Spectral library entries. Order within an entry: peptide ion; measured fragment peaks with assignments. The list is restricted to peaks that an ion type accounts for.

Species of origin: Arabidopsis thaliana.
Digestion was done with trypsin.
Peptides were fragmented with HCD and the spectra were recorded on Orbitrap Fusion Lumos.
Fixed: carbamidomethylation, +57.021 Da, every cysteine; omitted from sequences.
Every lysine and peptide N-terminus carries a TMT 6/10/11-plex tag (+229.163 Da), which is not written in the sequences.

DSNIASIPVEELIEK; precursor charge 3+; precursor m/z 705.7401
169.133 28 internal PV-CO
197.128 25 internal PV
230.170 35 intact tag
259.093 12 internal EE
326.171 42 internal PVE
376.276 72 y1
455.214 51 internal PVEE
487.308 9 y2-H2O
505.319 100 y2
546.273 33 b3
568.299 14 internal PVEEL
618.404 79 y3
631.362 11 a4
659.357 34 b4
702.402 7 a5
730.395 29 b5
731.487 32 y4
789.433 8 a6
799.416 79 b6-H2O
817.427 99 b6
860.530 21 y5
902.514 15 a7
912.500 53 b7-H2O
930.510 91 b7
971.562 7 y6-H2O
989.572 26 y6
1088.642 6 y7
1185.691 39 y8
1384.711 6 b11
Confidence: 0.99